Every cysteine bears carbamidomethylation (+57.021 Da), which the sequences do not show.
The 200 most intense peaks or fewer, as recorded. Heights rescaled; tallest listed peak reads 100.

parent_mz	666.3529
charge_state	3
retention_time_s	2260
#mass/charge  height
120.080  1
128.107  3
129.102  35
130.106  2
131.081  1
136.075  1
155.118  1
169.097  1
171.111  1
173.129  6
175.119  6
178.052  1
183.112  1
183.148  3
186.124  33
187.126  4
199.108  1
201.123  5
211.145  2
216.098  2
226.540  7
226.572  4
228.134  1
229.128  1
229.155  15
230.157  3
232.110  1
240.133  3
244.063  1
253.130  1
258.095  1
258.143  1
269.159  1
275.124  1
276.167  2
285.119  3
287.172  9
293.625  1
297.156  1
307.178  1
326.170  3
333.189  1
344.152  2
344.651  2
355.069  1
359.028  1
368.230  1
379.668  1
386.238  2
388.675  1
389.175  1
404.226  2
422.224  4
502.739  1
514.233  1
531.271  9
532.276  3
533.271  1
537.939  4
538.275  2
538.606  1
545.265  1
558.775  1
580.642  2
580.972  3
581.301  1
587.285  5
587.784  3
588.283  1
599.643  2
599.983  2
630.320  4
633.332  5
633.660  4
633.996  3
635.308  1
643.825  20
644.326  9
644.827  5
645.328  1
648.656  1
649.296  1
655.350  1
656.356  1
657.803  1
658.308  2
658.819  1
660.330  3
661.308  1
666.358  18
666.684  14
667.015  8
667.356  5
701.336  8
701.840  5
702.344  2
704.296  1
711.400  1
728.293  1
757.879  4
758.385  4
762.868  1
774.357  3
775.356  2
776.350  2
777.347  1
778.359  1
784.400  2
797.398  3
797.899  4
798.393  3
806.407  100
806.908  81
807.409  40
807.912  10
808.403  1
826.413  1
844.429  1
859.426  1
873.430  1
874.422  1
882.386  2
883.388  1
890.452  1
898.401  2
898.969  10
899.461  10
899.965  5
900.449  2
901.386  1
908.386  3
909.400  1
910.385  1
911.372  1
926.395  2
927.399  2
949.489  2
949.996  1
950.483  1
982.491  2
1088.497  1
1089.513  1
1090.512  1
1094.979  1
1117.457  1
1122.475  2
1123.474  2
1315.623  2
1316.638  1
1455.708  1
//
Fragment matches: 171.111 (internal-LG); 173.129 (a2); 175.119 (y1); 183.112 (b2-H2O); 183.148 (internal-PL-CO); 186.124 (internal-GK); 187.126 (internal-GK+i); 201.123 (b2); 211.145 (internal-PL); 228.134 (internal-LGG); 240.133 (b3-H2O); 258.143 (b3); 269.159 (internal-TGK-H2O); 287.172 (internal-TGK); 326.170 (internal-PLD); 333.189 (y3); 368.230 (b4-H2O); 386.238 (b4); 404.226 (y4); 422.224 (y8^2); 533.271 (y5); 558.775 (y11^2); 580.642 (y17^3); 580.972 (y17^3+i); 587.285 (y12^2); 587.784 (y12^2+i); 588.283 (y12^2+2i); 599.643 (y18^3); 599.983 (y18^3+i); 630.320 (y6); 633.332 (y19^3); 635.308 (y13-NH3^2); 643.825 (y13^2); 644.326 (y13^2+i); 644.827 (y13^2+2i); 645.328 (y13^2+3i); 701.336 (y14^2); 701.840 (y14^2+i); 702.344 (y14^2+2i); 711.400 (b7); 757.879 (y15^2); 758.385 (y15^2+i); 797.398 (y16-H2O^2); 797.899 (y16-NH3^2); 806.407 (y16^2); 806.908 (y16^2+i); 807.409 (y16^2+2i); 807.912 (y16^2+3i); 826.413 (y8-NH3); 890.452 (y18-NH3^2); 898.969 (y18^2); 949.489 (y19^2); 949.996 (y19^2+i)
Matches:
#1 VTGKPLDLGGSEGRPEATGR (0.99)
PTMs: none | Intensity explained: 63% | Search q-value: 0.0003 | Protein match: Glutamate dehydrogenase (CBS1_04315, A0ABX5QRC7) | Residues: 181-200 | Measured neutral mass: 1996.037 Da | Specificity: one end was not made by the enzyme | Order not fixed by the main ion series: G10-E12, G13-R14, T18-G19

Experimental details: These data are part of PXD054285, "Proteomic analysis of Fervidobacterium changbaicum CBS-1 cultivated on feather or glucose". In terms of species, the sample is from Fervidobacterium changbaicum. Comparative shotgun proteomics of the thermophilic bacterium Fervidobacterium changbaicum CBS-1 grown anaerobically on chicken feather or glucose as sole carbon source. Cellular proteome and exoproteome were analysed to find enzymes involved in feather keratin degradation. Sample conditions: strain: CBS-1; genome: CP026721. Digestion was done with trypsin. Recorded on Orbitrap Exploris 480.